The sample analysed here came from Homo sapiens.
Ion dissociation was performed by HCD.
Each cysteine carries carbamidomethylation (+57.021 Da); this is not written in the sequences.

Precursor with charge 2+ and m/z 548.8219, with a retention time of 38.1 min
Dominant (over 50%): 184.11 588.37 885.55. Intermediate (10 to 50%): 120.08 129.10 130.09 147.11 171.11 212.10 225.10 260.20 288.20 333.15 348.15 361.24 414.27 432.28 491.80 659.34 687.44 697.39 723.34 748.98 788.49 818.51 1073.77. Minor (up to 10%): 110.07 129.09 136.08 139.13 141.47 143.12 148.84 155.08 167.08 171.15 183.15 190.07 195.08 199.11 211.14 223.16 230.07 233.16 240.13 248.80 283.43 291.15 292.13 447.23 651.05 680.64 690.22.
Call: NPPTVGVATLK
Posterior probability: 99%
Elemental formula: C49H85N13O15; Precursor mass error: +0.4 ppm; Backbone bonds with an ion: 9 of 10; Protein: V-set and immunoglobulin domain-containing protein 2 (VSIG2, Q96IQ7); Position in protein: 97-107; Taxon: Homo sapiens; Precursor neutral mass: 1095.629 Da
Annotation: 129.10 is y1-H2O | 130.09 is y1-NH3 | 143.12 is internal VA-CO | 147.11 is y1 | 171.11 is internal VA | 184.11 is a2 | 195.08 is b2-NH3 | 199.11 is internal PT | 212.10 is b2 | 260.20 is y2 | 291.15 is b3-H2O | 292.13 is b3-NH3 | 361.24 is y3 | 414.27 is y4-H2O | 432.28 is y4 | 491.80 is y10(2+) | 588.37 is y6 | 687.44 is y7 | 788.49 is y8 | 885.55 is y9